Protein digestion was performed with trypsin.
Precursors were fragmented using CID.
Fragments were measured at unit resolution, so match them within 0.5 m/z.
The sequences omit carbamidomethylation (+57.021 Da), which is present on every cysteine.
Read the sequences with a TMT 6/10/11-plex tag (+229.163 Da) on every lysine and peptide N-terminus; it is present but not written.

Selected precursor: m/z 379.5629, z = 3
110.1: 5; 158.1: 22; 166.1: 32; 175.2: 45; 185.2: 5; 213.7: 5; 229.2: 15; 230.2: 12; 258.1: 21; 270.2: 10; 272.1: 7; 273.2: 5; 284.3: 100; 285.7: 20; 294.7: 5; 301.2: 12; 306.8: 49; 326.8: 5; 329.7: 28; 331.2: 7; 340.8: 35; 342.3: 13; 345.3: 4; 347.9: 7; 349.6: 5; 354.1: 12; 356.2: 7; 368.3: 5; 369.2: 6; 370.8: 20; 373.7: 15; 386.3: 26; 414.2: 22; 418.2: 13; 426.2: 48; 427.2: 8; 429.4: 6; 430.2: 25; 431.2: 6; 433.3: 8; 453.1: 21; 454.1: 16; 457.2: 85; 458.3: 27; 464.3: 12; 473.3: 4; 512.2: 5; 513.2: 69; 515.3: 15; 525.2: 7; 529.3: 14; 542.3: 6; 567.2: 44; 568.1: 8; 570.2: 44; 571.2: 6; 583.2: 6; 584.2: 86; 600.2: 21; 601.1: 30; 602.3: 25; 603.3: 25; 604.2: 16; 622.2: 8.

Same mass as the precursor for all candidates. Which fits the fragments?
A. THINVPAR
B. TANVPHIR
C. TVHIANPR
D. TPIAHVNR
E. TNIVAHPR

C, peptide TVHIANPR.

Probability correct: 99%
Matched peaks: 110.1 [imm(H)] | 158.1 [y1-NH3] | 175.2 [y1] | 229.2 [y4(2+)] | 272.1 [y2] | 284.3 [b3(2+)] | 285.7 [y5(2+)] | 331.2 [b1] | 340.8 [b4(2+)] | 354.1 [y6(2+)] | 369.2 [y3-NH3] | 373.7 [prec-H2O(3+)] | 386.3 [y3] | 430.2 [b2] | 431.2 [b2 13C] | 433.3 [b6(2+)] | 457.2 [y4] | 458.3 [y4 13C] | 567.2 [b3] | 568.1 [b3 13C] | 570.2 [y5] | 571.2 [y5 13C]